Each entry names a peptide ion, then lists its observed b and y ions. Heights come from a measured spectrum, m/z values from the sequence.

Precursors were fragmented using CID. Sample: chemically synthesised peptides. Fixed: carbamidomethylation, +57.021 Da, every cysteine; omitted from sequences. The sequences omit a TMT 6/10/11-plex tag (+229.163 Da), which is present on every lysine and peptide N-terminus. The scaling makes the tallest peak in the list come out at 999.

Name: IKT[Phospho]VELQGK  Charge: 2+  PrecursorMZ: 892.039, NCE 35
343.2543 = 160 <b1>, 376.2757 = 569 <y1>, 402.2448 = 40 <y5^2+>, 433.2972 = 420 <y2>, 451.7791 = 30 <y6^2+>, 542.2861 = 40 <y7^2+>,
555.3222 = 30 <b5^2+>, 561.3558 = 260 <y3>, 611.8643 = 40 <b6^2+>, 674.4398 = 849 <y4>, 675.8936 = 350 <b7^2+>, 700.5121 = 470 <b2>,
704.4043 = 819 <b8^2+>, 720.9150 = 190 <y8^2+>, 803.4824 = 619 <y5>, 881.5262 = 50 <b3>, 902.5508 = 999 <y6>, 980.5946 = 70 <b4>,
1083.5648 = 50 <y7>, 1109.6372 = 450 <b5>, 1222.7212 = 230 <b6>, 1350.7798 = 250 <b7>, 1407.8013 = 140 <b8>, 1440.8228 = 50 <y8>

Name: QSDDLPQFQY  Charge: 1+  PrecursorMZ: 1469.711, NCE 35
445.2608 = 10 <b2>, 560.2878 = 240 <b3>, 675.3147 = 999 <b4>, 682.3195 = 90 <y5>, 788.3987 = 869 <b5>, 795.4036 = 50 <y6>,
885.4515 = 40 <b6>, 1013.5101 = 240 <b7>, 1112.4895 = 10 <y9>, 1160.5785 = 340 <b8>, 1288.6371 = 639 <b9>

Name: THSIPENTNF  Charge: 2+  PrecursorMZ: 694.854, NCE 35
280.1292 = 10 <y2>, 381.1768 = 10 <y3>, 468.2768 = 40 <b2>, 495.2198 = 20 <y4>, 504.7692 = 30 <b7^2+>, 555.3088 = 140 <b3>,
612.3145 = 350 <b9^2+>, 668.3929 = 999 <b4>, 721.3151 = 689 <y6>, 765.4457 = 10 <b5>, 834.3992 = 20 <y7>, 894.4882 = 60 <b6>,
921.4312 = 10 <y8>, 1008.5312 = 40 <b7>, 1109.5789 = 20 <b8>

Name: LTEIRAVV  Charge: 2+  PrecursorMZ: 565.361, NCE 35
217.1547 = 30 <y2>, 343.2543 = 140 <b1>, 421.7685 = 320 <b5^2+>, 444.3019 = 70 <b2>, 457.2870 = 889 <b6^2+>, 506.8213 = 999 <b7^2+>,
557.3770 = 350 <y5>, 573.3445 = 280 <b3>, 686.4286 = 80 <b4>, 787.4672 = 120 <y7>, 842.5297 = 30 <b5>, 913.5668 = 220 <b6>,
1012.6353 = 40 <b7>

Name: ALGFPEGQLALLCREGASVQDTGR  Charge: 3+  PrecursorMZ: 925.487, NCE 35
301.2073 = 40 <b1>, 333.1881 = 200 <y3>, 414.2914 = 60 <b2>, 471.3128 = 90 <b3>, 576.2736 = 20 <y5>, 588.2918 = 10 <y11^2+>,
618.3813 = 170 <b4>, 675.3420 = 10 <y6>, 724.8492 = 10 <y13^2+>, 762.3741 = 30 <y7>, 781.3912 = 10 <y14^2+>, 816.9097 = 20 <y15^2+>,
833.4112 = 20 <y8>, 844.4766 = 100 <b6>, 873.4518 = 20 <y16^2+>, 878.4925 = 60 <b14^2+>, 890.4326 = 110 <y9>, 901.4981 = 50 <b7>,
943.0138 = 70 <b15^2+>, 965.9918 = 180 <y18^2+>, 971.5245 = 40 <b16^2+>, 1007.0431 = 50 <b17^2+>, 1019.4752 = 40 <y10>, 1029.5566 = 40 <b8>,
1030.5131 = 50 <y19^2+>, 1050.5591 = 40 <b18^2+>, 1079.0394 = 310 <y20^2+>, 1100.0933 = 40 <b19^2+>, 1142.6407 = 20 <b9>, 1152.5737 = 60 <y21^2+>,
1164.1226 = 60 <b20^2+>, 1181.0845 = 250 <y22^2+>, 1213.6779 = 60 <b10>, 1221.6361 = 999 <b21^2+>, 1237.6265 = 210 <y23^2+>, 1272.1599 = 20 <b22^2+>,
1300.6707 = 90 <b23^2+>, 1326.7620 = 30 <b11>, 1439.8459 = 20 <b12>, 1599.8766 = 20 <b13>

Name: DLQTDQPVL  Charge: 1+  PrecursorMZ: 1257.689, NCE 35
458.2812 = 60 <b2>, 586.3398 = 210 <b3>, 687.3875 = 100 <b4>, 802.4144 = 999 <b5>, 913.4989 = 50 <y8>, 930.4730 = 809 <b6>,
1027.5258 = 140 <b7>, 1126.5941 = 480 <b8>

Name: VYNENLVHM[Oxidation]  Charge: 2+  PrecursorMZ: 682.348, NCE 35
303.1122 = 298 <y2>, 402.1806 = 64 <y3>, 599.8245 = 935 <b8^2+>, 629.3076 = 64 <y5>, 735.3875 = 64 <b4>, 849.4304 = 106 <b5>,
962.5145 = 255 <b6>, 1035.4564 = 42 <y8>, 1061.5829 = 999 <b7>, 1198.6418 = 42 <b8>

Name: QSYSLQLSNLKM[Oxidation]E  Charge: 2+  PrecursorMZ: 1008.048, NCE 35
608.3242 = 143 <b3>, 695.3562 = 143 <b4>, 808.4402 = 285 <b5>, 861.0035 = 999 <b11^2+>, 879.4807 = 143 <y5>, 934.5212 = 714 <b12^2+>,
936.4988 = 428 <b6>, 966.5128 = 714 <y6>, 1049.5829 = 428 <b7>, 1079.5968 = 143 <y7>, 1136.6149 = 143 <b8>, 1207.6554 = 143 <y8>,
1250.6578 = 143 <b9>, 1363.7419 = 143 <b10>

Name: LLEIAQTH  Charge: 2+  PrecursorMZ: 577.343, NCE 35
257.1244 = 310 <y2>, 343.2543 = 120 <b1>, 385.1830 = 130 <y3>, 406.2191 = 10 <y7^2+>, 456.3383 = 240 <b2>, 585.3809 = 290 <b3>,
698.4650 = 519 <b4>, 769.5021 = 480 <b5>, 811.4308 = 60 <y7>, 897.5607 = 869 <b6>, 998.6083 = 999 <b7>

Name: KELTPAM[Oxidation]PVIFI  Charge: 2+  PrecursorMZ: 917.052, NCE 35
549.8498 = 30 <b6^2+>, 588.3755 = 80 <y5>, 623.3675 = 230 <b7^2+>, 671.8939 = 30 <b8^2+>, 716.4707 = 20 <b2>, 721.4281 = 599 <b9^2+>,
735.4109 = 10 <y6>, 777.9701 = 999 <b10^2+>, 829.5547 = 30 <b3>, 851.5043 = 480 <b11^2+>, 930.6024 = 150 <b4>, 1004.5485 = 10 <y9>,
1098.6923 = 50 <b6>, 1245.7277 = 220 <b7>, 1441.8489 = 20 <b9>

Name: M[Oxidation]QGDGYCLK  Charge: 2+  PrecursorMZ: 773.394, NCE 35
376.2757 = 120 <y1>, 377.2056 = 50 <b1>, 489.3598 = 30 <y2>, 505.2642 = 40 <b2>, 562.2856 = 20 <b3>, 585.2947 = 20 <y8^2+>,
649.3904 = 80 <y3>, 677.3126 = 509 <b4>, 734.3340 = 40 <b5>, 812.4538 = 20 <y4>, 869.4752 = 999 <y5>, 897.3974 = 30 <b6>,
984.5022 = 50 <y6>, 1041.5237 = 60 <y7>, 1057.4280 = 10 <b7>, 1169.5823 = 80 <y8>, 1170.5121 = 110 <b8>

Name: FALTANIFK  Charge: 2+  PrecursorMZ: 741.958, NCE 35
375.7392 = 20 <y4^2+>, 376.2757 = 410 <y1>, 377.2386 = 549 <b1>, 448.2757 = 789 <b2>, 523.3442 = 809 <y2>, 561.3598 = 729 <b3>,
636.4282 = 300 <y3>, 662.4075 = 519 <b4>, 750.4711 = 370 <y4>, 821.5082 = 609 <y5>, 847.4875 = 559 <b6>, 922.5559 = 999 <y6>,
960.5716 = 490 <b7>, 1035.6400 = 509 <y7>, 1106.6771 = 579 <y8>, 1107.6400 = 490 <b8>